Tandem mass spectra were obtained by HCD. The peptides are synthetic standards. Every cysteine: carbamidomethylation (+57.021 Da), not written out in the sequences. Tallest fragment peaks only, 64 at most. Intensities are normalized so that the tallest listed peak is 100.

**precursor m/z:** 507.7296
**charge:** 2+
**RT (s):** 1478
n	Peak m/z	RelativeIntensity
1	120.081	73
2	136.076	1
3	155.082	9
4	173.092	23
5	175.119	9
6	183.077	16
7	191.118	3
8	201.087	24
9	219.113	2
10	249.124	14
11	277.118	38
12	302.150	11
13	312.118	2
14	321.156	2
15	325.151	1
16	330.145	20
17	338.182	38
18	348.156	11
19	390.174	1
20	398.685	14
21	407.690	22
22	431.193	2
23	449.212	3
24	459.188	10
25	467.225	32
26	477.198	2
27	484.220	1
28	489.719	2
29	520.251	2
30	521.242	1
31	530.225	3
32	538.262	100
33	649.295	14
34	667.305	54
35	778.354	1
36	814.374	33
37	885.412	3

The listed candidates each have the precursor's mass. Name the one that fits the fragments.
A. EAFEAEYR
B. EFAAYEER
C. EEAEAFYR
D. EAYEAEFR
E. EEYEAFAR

(A)

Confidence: 0.99
Annotation: [(120.081, "immonium F"), (136.076, "immonium Y"), (173.092, "a2"), (175.119, "y1"), (183.077, "b2-H2O"), (191.118, "internal AF-CO"), (201.087, "b2"), (219.113, "internal AF"), (249.124, "internal FE-CO"), (277.118, "internal FE"), (321.156, "y2-NH3"), (325.151, "y5-H2O++"), (330.145, "b3-H2O"), (338.182, "y2"), (348.156, "b3"), (398.685, "y6-H2O++"), (407.690, "y6++"), (449.212, "y3-H2O"), (459.188, "b4-H2O"), (467.225, "y3"), (477.198, "b4"), (520.251, "y4-H2O"), (530.225, "b5-H2O"), (538.262, "y4"), (649.295, "y5-H2O"), (667.305, "y5"), (814.374, "y6"), (885.412, "y7")]